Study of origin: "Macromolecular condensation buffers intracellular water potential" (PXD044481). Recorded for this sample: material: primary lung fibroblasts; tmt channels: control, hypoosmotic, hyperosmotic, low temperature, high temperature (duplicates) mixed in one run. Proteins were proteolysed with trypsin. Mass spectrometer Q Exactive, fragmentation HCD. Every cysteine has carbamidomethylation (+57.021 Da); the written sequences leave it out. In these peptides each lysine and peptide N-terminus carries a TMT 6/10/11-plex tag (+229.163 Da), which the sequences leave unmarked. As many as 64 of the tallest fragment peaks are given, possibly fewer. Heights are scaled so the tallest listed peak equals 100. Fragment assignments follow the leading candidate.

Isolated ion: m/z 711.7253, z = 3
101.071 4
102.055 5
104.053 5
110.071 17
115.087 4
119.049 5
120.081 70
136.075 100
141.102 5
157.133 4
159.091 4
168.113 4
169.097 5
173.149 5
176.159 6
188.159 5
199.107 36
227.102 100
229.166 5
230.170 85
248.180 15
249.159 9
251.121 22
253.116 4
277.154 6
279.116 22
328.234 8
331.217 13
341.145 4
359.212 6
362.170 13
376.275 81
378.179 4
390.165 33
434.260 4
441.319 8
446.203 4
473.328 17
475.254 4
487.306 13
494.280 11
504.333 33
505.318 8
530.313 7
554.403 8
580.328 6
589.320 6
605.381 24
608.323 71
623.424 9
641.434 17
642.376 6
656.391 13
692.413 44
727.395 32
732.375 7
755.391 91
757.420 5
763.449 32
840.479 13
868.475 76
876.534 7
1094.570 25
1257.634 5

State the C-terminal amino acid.
It is lysine (K).

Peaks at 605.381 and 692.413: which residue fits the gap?
The two peaks differ by 87.032; this matches serine (S), residue mass 87.032.

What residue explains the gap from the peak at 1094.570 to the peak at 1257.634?
Observed difference: 163.064. Matching residue: tyrosine (Y). Residue mass: 163.063.

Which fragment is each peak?
376.28	y1
504.33	y2
605.38	y3
692.41	y4
763.45	y5
876.53	y6
331.22	b1
494.28	b2
608.32	b3
755.39	b4
868.48	b5
1094.57	b7
1257.63	b8
487.31	y2-NH3
580.33	a3
727.40	a4
840.48	a5
199.11	internal-PE-CO
227.10	internal-PE
249.16	internal-YL-CO
277.15	internal-YL
390.17	internal-PEY
101.07	imm(Q)
102.06	imm(E)
120.08	imm(F)
136.08	imm(Y)
230.17	tag ion

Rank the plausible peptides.
#1 TYNFLPEYLASTQK (very high)

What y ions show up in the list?
y1, y2, y3, y4, y5 and y6.